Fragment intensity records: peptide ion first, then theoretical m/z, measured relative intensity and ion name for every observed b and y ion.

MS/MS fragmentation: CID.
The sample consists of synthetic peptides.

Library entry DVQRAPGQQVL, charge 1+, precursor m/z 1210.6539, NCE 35
343.161 : 1 <b3+> / 359.229 : 1 <y3+> / 487.287 : 1 <y4+> / 499.262 : 10 <b4+> / 544.309 : 1 <y5+> / 570.299 : 6 <b5+> / 641.362 : 12 <y6+> / 667.352 : 1 <b6+>
712.399 : 5 <y7+> / 724.374 : 1 <b7+> / 852.432 : 3 <b8+> / 868.500 : 4 <y8+> / 980.491 : 5 <b9+> / 996.559 : 3 <y9+> / 1079.559 : 10 <b10+> / 1095.627 : 100 <y10+>

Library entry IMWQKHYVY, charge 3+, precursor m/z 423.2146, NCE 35
182.081 : 12 <y1+> / 245.132 : 10 <b2+> / 281.150 : 1 <y2+> / 291.140 : 1 <y4++> / 344.186 : 1 <b5++> / 355.187 : 1 <y5++> / 431.211 : 1 <b3+> / 444.213 : 1 <y3+>
494.247 : 5 <b7++> / 512.256 : 100 <y7++> / 543.781 : 20 <b8++> / 559.270 : 1 <b4+> / 577.776 : 58 <y8++> / 581.272 : 2 <y4+> / 687.365 : 1 <b5+> / 709.367 : 1 <y5+>
824.424 : 1 <b6+> / 837.425 : 1 <y6+> / 987.487 : 1 <b7+> / 1023.505 : 1 <y7+>

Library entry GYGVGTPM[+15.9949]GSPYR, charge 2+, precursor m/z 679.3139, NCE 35
221.092 : 3 <b2+> / 278.114 : 9 <b3+> / 338.182 : 1 <y2+> / 377.182 : 11 <b4+> / 412.192 : 4 <y7++> / 434.203 : 4 <b5+> / 435.235 : 26 <y3+> / 462.716 : 1 <y8++>
491.227 : 1 <y9++> / 522.267 : 4 <y4+> / 535.251 : 10 <b6+> / 540.761 : 10 <y10++> / 569.271 : 28 <y11++> / 579.289 : 9 <y5+> / 632.304 : 1 <b7+> / 650.803 : 3 <y12++>
726.324 : 3 <y6+> / 779.339 : 4 <b8+> / 823.377 : 100 <y7+> / 836.361 : 1 <b9+> / 923.393 : 8 <b10+> / 924.424 : 17 <y8+> / 981.446 : 65 <y9+> / 1020.445 : 1 <b11+>
1080.514 : 2 <y10+> / 1137.536 : 3 <y11+> / 1183.509 : 2 <b12+>

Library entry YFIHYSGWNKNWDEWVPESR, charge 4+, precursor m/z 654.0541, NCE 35
196.100 : 1 <y3++> / 244.627 : 11 <y4++> / 262.151 : 5 <y2+> / 294.161 : 2 <y5++> / 311.139 : 1 <b2+> / 387.201 : 1 <y6++> / 391.194 : 2 <y3+> / 406.192 : 1 <b6++>
424.223 : 1 <b3+> / 434.703 : 1 <b7++> / 451.722 : 1 <y7++> / 470.891 : 1 <b11+++> / 482.565 : 1 <y11+++> / 488.246 : 100 <y4+> / 509.235 : 1 <y8++> / 520.579 : 1 <y12+++>
527.743 : 1 <b8++> / 532.918 : 1 <b12+++> / 561.282 : 1 <b4+> / 571.260 : 2 <b13+++> / 582.606 : 1 <y13+++> / 584.764 : 1 <b9++> / 587.315 : 6 <y5+> / 614.274 : 5 <b14+++>
648.812 : 1 <b10++> / 659.297 : 1 <y10++> / 676.301 : 7 <b15+++> / 684.978 : 1 <y16+++> / 705.833 : 1 <b11++> / 730.664 : 1 <y17+++> / 773.394 : 2 <y6+> / 780.365 : 1 <y12++>
784.688 : 1 <b18+++> / 798.873 : 2 <b12++> / 811.377 : 1 <b6+> / 813.699 : 1 <b19+++> / 817.382 : 1 <y19+++> / 856.386 : 2 <b13++> / 868.399 : 1 <b7+> / 873.405 : 1 <y13++>
902.437 : 1 <y7+> / 920.908 : 26 <b14++> / 945.432 : 1 <y15++> / 1013.947 : 60 <b15++> / 1017.464 : 1 <y8+> / 1026.964 : 1 <y16++> / 1054.478 : 1 <b8+> / 1152.035 : 1 <y18++>
1168.521 : 1 <b9+> / 1203.543 : 1 <y9+>

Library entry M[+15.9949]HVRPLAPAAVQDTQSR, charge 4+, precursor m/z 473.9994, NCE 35
143.054 : 1 <b2++> / 175.119 : 2 <y1+> / 195.608 : 1 <y3++> / 213.113 : 1 <b5+++> / 246.132 : 1 <y4++> / 250.807 : 1 <b6+++> / 262.151 : 5 <y2+> / 270.639 : 1 <b4++>
274.487 : 1 <b7+++> / 285.102 : 1 <b2+> / 303.646 : 3 <y5++> / 319.166 : 1 <b5++> / 330.517 : 1 <b9+++> / 354.196 : 3 <b10+++> / 367.675 : 15 <y6++> / 384.170 : 1 <b3+>
387.218 : 36 <b11+++> / 390.210 : 5 <y3+> / 411.226 : 6 <b7++> / 417.209 : 4 <y7++> / 429.905 : 21 <b12+++> / 452.728 : 9 <y8++> / 468.247 : 3 <b13+++> / 488.246 : 1 <y9++>
491.257 : 6 <y4+> / 495.271 : 8 <b9++> / 501.929 : 13 <b14+++> / 530.790 : 100 <b10++> / 536.965 : 2 <y15+++> / 540.271 : 3 <b4+> / 544.616 : 3 <b15+++> / 572.291 : 4 <y11++>
573.626 : 6 <b16+++> / 580.324 : 37 <b11++> / 606.284 : 31 <y5+> / 637.324 : 3 <b5+> / 644.353 : 12 <b12++> / 677.360 : 1 <y13++> / 701.867 : 4 <b13++> / 734.343 : 11 <y6+>
750.408 : 1 <b6+> / 752.390 : 1 <b14++> / 755.410 : 1 <y14++> / 816.420 : 1 <b15++> / 821.445 : 1 <b7+> / 833.411 : 1 <y7+> / 873.474 : 1 <y16++> / 904.448 : 1 <y8+>
1060.572 : 1 <b10+>

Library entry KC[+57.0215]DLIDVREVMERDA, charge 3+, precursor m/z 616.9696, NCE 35
181.095 : 1 <y3++> / 205.082 : 1 <y2+> / 259.126 : 1 <b4++> / 289.133 : 1 <b2+> / 311.137 : 1 <y5++> / 361.183 : 1 <y3+> / 373.181 : 1 <b6++> / 404.160 : 1 <b3+>
425.192 : 1 <y7++> / 490.226 : 1 <y4+> / 500.766 : 2 <b8++> / 503.243 : 2 <y8++> / 517.244 : 4 <b4+> / 552.777 : 100 <y9++> / 565.287 : 2 <b9++> / 610.290 : 3 <y10++>
621.266 : 1 <y5+> / 630.328 : 1 <b5+> / 666.832 : 2 <y11++> / 680.342 : 1 <b11++> / 720.334 : 1 <y6+> / 723.375 : 9 <y12++> / 745.355 : 38 <b6+> / 780.888 : 11 <y13++>
822.913 : 1 <b13++> / 844.423 : 1 <b7+> / 849.377 : 1 <y7+> / 860.903 : 45 <y14++> / 880.427 : 2 <b14++> / 1000.524 : 1 <b8+> / 1005.478 : 1 <y8+> / 1104.547 : 1 <y9+>
1219.574 : 1 <y10+>

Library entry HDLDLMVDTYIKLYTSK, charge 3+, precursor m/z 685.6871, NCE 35
234.145 : 6 <y2+> / 241.106 : 1 <b4++> / 253.093 : 20 <b2+> / 306.174 : 1 <y5++> / 335.193 : 11 <y3+> / 363.168 : 5 <b6++> / 366.177 : 4 <b3+> / 370.221 : 5 <y6++>
412.702 : 7 <b7++> / 426.763 : 8 <y7++> / 470.216 : 5 <b8++> / 481.204 : 21 <b4+> / 498.256 : 22 <y4+> / 508.295 : 13 <y8++> / 520.740 : 14 <b9++> / 558.819 : 88 <y9++>
594.288 : 35 <b5+> / 602.271 : 5 <b10++> / 611.340 : 42 <y5+> / 616.332 : 27 <y10++> / 658.813 : 21 <b11++> / 665.866 : 32 <y11++> / 722.861 : 9 <b12++> / 725.329 : 51 <b6+>
731.387 : 11 <y12++> / 739.435 : 50 <y6+> / 779.403 : 19 <b13++> / 787.929 : 37 <y13++> / 824.397 : 28 <b7+> / 845.442 : 31 <y14++> / 852.519 : 61 <y7+> / 860.934 : 5 <b14++>
901.984 : 100 <y15++> / 911.458 : 10 <b15++> / 939.424 : 49 <b8+> / 954.974 : 11 <b16++> / 959.498 : 95 <y16++> / 1015.582 : 22 <y8+> / 1040.472 : 14 <b9+> / 1116.630 : 13 <y9+>
1203.535 : 12 <b10+> / 1231.657 : 20 <y10+> / 1316.619 : 17 <b11+> / 1330.725 : 9 <y11+> / 1444.714 : 1 <b12+> / 1461.766 : 2 <y12+> / 1689.877 : 1 <y14+>

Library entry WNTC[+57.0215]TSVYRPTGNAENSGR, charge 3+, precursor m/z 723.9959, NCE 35
217.111 : 1 <y4++> / 232.140 : 1 <y2+> / 301.130 : 9 <b2+> / 317.151 : 1 <y6++> / 319.172 : 1 <y3+> / 374.173 : 1 <y7++> / 402.177 : 3 <b3+> / 433.215 : 2 <y4+>
453.207 : 1 <y9++> / 501.734 : 4 <y10++> / 562.208 : 4 <b4+> / 562.258 : 4 <y5+> / 579.784 : 17 <y11++> / 584.764 : 3 <b9++> / 633.290 : 3 <b10++> / 633.295 : 3 <y6+>
661.316 : 38 <y12++> / 710.850 : 15 <y13++> / 712.325 : 100 <b12++> / 747.338 : 2 <y7+> / 750.288 : 1 <b6+> / 754.366 : 23 <y14++> / 769.346 : 2 <b13++> / 804.865 : 17 <b14++>
804.890 : 17 <y15++> / 849.356 : 2 <b7+> / 869.386 : 3 <b15++> / 884.905 : 33 <y16++> / 905.407 : 2 <y9+> / 926.408 : 26 <b16++> / 998.434 : 4 <b18++> / 1002.460 : 13 <y10+>
1158.561 : 1 <y11+> / 1168.520 : 1 <b9+>